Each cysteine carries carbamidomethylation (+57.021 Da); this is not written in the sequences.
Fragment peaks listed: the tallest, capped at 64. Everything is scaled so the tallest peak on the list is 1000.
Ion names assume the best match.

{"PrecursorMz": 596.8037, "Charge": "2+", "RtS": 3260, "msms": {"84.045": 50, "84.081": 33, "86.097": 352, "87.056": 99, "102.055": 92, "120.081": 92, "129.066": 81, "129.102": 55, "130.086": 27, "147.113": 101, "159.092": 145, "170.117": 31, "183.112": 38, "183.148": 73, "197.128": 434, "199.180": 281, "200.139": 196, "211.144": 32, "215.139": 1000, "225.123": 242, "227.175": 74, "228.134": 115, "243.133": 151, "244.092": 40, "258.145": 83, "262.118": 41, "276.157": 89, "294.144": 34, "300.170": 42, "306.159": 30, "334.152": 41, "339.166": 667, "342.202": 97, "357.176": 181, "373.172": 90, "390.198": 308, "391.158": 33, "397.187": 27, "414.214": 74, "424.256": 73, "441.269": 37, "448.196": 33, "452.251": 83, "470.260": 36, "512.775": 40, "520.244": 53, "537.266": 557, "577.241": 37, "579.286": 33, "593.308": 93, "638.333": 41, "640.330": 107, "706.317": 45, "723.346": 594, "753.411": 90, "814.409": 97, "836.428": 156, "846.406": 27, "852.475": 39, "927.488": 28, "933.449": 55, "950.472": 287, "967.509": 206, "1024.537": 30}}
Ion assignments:
- 215.139: a2
- 339.166: b3-H2O
- 723.346: y5
- 537.266: y4
- 86.097: L/I immonium
- 390.198: y3
- 950.472: y7
- 225.123: b2-H2O
- 200.139: internal IN-CO
- 357.176: b3
- 836.428: y6
- 243.133: b2
- 159.092: W immonium
- 228.134: internal IN
- 147.113: y1
- 87.056: N immonium
- 120.081: F immonium
- 102.055: a1
- 373.172: y3-NH3
- 276.157: y2
- 452.251: b4-H2O
- 258.145: y2-H2O
- 414.214: internal NLW
- 933.449: y7-NH3
- 129.102: y1-H2O
- 520.244: y4-NH3
- 84.045: E-H2O immonium
- 706.317: y5-NH3
- 300.170: internal LW
- 638.333: b5-H2O
- 334.152: internal WF
- 262.118: internal FN
- 244.092: internal NE
- 577.241: internal WFNE
- 470.260: b4
- 448.196: internal WFN
- 84.081: K-NH3 immonium
- 391.158: internal FNE
- 306.159: internal WF-CO
- 130.086: y1-NH3
Rank 1: EINLWFNEK
P(correct): 0.99
Elemental formula: C56H81N13O16 | Monoisotopic mass: 1191.5924 Da | Protein: Nucleoside diphosphate kinase (PSYICH_LOCUS7384, A0A9P0CVI2)
Looks chimeric with: LIDVLGTTSFK (2+, m/z 597.34): b2 227.175, b3 342.202, b4 441.269, y6 640.330, y7 753.411, y9 967.509

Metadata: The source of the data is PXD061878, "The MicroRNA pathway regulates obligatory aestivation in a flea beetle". Sample from Psylliodes chrysocephalus. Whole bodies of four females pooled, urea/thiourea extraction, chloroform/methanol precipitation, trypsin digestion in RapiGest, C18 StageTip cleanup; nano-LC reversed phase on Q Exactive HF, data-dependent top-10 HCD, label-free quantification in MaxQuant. Experimental condition: material: whole body, adult females (pool of 4). Proteolysis was carried out with trypsin. The technique used to fragment the peptides was HCD.